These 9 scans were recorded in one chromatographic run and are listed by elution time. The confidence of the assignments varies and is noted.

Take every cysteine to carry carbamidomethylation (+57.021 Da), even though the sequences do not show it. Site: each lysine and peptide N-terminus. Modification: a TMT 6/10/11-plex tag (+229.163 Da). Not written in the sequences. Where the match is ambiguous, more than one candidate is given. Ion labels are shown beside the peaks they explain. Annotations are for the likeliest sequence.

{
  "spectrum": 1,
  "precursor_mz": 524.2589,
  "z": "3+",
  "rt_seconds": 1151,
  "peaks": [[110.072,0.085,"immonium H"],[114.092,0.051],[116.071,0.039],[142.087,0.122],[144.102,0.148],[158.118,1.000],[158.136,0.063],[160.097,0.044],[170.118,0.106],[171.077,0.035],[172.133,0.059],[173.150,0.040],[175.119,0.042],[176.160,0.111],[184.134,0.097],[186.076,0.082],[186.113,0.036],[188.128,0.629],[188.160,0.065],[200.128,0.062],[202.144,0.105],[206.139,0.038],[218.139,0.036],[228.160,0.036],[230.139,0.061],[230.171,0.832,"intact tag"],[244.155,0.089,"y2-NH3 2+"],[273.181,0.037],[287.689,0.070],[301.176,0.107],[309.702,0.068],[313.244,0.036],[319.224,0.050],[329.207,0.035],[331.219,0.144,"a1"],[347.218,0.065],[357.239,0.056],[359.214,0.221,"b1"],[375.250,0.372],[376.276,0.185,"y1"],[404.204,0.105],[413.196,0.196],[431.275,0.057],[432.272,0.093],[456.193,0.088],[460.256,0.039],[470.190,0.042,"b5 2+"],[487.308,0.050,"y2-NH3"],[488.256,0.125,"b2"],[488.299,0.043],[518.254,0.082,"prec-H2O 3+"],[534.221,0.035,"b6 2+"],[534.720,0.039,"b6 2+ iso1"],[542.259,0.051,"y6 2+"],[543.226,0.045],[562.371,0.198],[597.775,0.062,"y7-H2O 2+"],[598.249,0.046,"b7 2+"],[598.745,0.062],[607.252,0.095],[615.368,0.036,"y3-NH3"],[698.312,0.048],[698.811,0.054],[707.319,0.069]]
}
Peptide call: EEFEHQQK with a calcium ion in place of two protons (+37.947 Da) (unlocalised) (90%)

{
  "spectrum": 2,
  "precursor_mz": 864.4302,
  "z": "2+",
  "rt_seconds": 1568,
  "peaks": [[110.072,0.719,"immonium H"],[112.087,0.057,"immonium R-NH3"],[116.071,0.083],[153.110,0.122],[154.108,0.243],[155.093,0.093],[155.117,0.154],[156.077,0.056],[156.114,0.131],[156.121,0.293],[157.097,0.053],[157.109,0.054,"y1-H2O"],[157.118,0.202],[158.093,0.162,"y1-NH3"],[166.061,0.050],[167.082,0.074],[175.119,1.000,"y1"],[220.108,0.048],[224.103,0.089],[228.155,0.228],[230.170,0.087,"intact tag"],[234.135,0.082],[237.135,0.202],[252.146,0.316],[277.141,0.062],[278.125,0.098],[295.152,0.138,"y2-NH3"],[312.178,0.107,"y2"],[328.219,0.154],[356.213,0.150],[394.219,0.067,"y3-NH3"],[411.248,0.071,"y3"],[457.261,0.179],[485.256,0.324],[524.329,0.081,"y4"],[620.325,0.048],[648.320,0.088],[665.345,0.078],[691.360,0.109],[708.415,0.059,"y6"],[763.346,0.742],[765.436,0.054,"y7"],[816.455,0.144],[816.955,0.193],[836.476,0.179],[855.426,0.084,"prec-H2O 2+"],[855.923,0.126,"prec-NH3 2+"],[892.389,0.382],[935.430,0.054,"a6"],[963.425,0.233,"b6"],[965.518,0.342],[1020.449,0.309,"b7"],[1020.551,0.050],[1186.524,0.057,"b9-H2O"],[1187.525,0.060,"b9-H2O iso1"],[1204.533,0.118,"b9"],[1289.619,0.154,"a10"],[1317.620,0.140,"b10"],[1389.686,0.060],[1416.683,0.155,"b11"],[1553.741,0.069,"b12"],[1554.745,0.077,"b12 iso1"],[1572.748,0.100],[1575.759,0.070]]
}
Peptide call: QEYD(-18.01)ESGPSIVHR (50%); alternatively QEYDES(-18.01)GPSIVHR (20%); alternatively QE(-18.01)YDESGPSIVHR (10%); alternatively QEYDE(-18.01)SGPSIVHR (10%)
The doubt is over which residue is modified.

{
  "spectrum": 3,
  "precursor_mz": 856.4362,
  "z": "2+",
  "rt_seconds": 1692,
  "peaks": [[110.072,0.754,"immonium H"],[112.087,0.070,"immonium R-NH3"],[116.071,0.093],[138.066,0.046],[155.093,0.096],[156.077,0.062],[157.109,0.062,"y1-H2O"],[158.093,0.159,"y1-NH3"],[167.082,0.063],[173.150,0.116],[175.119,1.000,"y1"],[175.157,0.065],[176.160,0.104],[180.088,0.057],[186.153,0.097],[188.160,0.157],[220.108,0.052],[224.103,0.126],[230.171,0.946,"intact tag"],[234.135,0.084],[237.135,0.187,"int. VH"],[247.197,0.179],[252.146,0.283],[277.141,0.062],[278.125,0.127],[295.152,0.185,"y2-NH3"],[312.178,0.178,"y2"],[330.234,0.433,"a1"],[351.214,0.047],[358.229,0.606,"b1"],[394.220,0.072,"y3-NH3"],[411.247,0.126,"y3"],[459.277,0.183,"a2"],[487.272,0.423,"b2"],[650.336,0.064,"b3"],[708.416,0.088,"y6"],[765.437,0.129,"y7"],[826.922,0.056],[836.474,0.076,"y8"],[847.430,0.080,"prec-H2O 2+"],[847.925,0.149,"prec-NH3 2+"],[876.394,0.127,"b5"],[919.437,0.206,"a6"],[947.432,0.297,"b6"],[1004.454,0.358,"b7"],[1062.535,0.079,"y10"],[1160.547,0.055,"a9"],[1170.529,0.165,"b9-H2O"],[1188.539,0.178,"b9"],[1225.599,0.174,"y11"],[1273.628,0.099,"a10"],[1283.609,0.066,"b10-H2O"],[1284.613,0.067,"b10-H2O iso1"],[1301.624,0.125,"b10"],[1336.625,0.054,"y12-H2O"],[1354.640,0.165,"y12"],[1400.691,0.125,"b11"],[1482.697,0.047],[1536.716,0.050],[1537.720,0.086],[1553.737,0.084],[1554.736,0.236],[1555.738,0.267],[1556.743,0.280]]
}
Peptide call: QEYD(-18.01)EAGPSIVHR (75%); alternatively QEYDE(-18.01)AGPSIVHR (10%)
The doubt is over which residue is modified.

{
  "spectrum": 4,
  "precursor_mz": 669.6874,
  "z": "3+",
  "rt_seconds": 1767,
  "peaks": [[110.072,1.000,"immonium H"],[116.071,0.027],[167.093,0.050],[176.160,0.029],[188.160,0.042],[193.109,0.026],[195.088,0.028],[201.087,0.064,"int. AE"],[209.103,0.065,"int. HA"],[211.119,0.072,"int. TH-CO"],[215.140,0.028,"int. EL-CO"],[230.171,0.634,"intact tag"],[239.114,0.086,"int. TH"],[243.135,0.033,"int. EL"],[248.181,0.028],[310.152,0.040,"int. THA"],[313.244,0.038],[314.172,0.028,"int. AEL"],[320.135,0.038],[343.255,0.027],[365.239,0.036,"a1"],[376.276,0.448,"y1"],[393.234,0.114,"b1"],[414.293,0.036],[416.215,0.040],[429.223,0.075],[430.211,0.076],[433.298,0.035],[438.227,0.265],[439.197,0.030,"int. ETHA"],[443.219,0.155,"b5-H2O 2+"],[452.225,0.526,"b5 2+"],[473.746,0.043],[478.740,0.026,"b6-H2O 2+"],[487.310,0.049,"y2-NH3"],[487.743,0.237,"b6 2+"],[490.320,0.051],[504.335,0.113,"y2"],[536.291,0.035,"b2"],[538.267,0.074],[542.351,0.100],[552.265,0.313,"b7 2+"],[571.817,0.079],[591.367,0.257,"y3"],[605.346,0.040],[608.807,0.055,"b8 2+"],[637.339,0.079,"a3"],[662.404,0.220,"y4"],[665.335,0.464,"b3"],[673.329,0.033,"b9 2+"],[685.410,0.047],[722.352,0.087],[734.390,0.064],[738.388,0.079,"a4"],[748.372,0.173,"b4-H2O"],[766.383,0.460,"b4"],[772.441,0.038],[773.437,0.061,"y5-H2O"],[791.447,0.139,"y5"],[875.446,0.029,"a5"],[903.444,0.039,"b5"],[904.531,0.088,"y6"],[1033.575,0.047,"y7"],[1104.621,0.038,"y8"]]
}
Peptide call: YE(+14.02)ETHAELEASQK (85%)

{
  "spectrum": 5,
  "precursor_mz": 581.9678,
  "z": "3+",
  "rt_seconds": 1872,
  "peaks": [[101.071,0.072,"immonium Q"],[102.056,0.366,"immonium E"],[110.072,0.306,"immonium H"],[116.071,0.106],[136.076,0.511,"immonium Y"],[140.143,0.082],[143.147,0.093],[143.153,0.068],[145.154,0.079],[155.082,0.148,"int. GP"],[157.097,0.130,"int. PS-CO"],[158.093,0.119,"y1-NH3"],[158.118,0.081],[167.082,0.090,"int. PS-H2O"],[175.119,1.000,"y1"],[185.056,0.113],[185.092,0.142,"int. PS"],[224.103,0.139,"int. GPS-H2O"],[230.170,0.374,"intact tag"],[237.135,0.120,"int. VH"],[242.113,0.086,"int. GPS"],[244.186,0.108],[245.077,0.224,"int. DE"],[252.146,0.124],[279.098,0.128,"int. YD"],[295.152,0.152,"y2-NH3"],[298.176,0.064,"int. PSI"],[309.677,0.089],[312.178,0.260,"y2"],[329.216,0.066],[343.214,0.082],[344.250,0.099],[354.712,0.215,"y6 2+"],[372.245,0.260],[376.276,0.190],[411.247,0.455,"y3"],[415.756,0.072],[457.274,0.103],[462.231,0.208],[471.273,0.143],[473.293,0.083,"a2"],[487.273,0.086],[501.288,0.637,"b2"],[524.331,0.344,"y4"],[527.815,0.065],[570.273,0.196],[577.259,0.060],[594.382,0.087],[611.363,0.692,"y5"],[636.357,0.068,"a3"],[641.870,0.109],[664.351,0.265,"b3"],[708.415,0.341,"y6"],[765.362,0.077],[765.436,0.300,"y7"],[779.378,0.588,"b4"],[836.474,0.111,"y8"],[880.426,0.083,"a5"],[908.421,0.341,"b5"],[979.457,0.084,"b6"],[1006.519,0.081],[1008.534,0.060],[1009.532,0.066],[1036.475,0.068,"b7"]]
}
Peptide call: QE(+14.02)YDEAGPSIVHR (40%)

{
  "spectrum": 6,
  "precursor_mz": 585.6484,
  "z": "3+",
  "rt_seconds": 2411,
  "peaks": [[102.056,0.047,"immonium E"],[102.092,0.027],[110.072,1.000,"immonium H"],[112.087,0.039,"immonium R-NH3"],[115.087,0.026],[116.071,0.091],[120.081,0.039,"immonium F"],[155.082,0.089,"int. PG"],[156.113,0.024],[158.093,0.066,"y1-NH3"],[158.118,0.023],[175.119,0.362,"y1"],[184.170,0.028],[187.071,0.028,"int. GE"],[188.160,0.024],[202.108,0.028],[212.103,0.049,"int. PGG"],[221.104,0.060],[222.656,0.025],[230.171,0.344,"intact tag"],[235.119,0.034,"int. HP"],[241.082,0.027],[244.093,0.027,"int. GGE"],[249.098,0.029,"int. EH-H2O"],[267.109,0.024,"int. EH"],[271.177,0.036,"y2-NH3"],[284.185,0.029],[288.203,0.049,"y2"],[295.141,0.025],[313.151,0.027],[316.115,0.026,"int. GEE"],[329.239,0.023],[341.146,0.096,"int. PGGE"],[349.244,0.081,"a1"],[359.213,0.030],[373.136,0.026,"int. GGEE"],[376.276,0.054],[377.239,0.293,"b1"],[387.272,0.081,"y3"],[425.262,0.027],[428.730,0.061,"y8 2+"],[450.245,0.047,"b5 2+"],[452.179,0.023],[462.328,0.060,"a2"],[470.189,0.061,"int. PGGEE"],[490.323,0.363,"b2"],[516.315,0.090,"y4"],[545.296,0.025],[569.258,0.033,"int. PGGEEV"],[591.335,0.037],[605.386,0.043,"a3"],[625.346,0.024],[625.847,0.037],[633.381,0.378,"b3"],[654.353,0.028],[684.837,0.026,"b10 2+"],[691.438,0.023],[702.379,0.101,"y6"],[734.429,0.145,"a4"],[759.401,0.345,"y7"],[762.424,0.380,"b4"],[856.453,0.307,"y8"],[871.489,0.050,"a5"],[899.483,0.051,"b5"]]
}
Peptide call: FLE(+14.02)EHPGGEEVLR (90%)

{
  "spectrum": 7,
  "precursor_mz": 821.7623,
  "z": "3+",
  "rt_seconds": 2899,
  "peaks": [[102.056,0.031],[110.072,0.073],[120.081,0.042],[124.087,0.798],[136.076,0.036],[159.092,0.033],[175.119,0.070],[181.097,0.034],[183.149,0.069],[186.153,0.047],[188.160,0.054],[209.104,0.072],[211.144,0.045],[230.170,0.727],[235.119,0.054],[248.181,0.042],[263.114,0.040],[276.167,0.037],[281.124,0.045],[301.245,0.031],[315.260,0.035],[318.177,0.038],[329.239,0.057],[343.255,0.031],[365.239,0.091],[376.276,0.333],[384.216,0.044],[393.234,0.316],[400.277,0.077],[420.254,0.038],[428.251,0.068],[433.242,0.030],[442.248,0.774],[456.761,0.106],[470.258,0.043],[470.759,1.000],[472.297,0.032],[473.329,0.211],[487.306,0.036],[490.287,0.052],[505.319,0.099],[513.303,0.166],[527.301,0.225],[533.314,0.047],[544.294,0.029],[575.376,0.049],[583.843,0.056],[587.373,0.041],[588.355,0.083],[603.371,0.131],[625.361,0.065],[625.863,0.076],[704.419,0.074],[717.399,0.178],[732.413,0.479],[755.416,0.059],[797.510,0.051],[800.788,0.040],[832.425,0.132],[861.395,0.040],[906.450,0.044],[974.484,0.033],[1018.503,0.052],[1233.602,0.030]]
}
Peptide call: no reliable match

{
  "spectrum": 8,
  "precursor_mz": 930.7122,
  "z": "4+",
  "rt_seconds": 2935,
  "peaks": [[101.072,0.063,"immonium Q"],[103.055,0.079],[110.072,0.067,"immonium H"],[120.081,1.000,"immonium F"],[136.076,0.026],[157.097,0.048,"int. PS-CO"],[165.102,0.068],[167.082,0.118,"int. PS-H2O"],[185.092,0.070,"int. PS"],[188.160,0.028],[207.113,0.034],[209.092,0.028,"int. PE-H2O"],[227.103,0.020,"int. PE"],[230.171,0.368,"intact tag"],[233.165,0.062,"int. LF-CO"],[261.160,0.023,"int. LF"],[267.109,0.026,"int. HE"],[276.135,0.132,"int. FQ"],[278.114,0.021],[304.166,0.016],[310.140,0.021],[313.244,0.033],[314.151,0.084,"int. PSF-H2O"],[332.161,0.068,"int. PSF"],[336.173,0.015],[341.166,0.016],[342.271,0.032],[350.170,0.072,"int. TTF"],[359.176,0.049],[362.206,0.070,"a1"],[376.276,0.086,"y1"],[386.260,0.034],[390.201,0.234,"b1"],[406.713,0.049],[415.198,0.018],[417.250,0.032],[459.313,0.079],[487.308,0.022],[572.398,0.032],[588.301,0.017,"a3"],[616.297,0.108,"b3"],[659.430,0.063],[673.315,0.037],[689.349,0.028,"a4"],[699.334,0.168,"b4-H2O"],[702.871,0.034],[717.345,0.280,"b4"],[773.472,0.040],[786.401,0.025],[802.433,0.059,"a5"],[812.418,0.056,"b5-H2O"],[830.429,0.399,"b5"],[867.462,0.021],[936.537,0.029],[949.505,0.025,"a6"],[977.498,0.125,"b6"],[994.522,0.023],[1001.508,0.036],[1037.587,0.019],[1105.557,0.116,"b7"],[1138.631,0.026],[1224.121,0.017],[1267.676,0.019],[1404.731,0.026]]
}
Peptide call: CPETLFQPSFLGMESCGIHETTFNSIMK (40%)

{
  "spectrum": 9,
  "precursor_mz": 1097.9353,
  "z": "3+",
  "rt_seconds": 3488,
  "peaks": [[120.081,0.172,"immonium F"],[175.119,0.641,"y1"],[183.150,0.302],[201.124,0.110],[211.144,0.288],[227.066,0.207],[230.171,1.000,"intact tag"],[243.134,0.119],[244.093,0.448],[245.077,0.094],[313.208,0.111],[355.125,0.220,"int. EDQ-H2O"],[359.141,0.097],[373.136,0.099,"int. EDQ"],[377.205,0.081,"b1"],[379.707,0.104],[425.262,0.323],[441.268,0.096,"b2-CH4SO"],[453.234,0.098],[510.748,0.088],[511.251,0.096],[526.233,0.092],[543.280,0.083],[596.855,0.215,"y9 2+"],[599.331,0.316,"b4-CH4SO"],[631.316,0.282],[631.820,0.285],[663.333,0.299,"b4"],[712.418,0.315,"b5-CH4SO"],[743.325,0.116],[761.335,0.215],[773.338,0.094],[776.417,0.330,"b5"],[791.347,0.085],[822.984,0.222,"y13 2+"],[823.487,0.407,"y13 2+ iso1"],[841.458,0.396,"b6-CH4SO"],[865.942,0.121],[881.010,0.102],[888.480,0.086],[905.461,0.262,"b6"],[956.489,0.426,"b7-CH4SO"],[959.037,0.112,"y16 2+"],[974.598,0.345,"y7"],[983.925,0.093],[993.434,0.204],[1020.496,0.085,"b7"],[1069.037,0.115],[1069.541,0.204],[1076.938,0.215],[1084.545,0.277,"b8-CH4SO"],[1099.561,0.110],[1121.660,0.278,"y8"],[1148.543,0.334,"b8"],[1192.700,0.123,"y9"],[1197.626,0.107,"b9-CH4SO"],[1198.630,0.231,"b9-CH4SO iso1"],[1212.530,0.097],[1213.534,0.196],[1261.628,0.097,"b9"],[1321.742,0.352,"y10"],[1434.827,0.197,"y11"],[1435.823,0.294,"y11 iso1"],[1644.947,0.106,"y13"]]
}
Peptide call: M(+15.99)QGTLEDQIISANPLLEAFGNAKTVR isolated at M+1 (99%)

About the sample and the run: Sample from Mus musculus. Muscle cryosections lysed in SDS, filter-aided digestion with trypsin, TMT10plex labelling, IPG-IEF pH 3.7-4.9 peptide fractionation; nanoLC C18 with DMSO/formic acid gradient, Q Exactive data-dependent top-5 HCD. The proteins had been digested by trypsin. Measured on Q Exactive (HCD).